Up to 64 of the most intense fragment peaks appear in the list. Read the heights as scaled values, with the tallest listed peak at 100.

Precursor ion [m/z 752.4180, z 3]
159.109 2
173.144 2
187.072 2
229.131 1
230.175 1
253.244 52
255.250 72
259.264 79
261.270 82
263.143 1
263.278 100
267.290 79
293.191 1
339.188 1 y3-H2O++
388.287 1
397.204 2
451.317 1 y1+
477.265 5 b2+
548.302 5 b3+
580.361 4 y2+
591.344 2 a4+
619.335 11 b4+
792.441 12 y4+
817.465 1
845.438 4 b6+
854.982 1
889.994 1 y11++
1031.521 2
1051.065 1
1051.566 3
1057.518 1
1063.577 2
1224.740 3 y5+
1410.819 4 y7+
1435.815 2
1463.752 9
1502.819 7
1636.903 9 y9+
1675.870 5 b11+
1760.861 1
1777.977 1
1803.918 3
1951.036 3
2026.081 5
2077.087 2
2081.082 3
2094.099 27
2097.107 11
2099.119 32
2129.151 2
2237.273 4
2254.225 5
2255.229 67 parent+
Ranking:
- (tmtpro)-GDAAPEGEK(tmtpro)PDEK(tmtpro) 90%
Formula: C79[13C]21H162N18[15N]6O33
Precursor error: +2.6 ppm
Intensity explained: 18%
Backbone bonds with an ion: 8 of 12
Neutral mass: 2254.232 Da

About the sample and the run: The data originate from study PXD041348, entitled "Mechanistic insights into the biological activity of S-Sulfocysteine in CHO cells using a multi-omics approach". The sample was obtained from Cricetulus griseus. Sample details: run type: fraction series; strain: CHO-K1 GS; material: cells; extract: tryptic peptides, high pH reversed-phase fraction; fraction: fraction 2. The protease used was trypsin. The mass spectrometer used for acquisition was timsTOF Pro.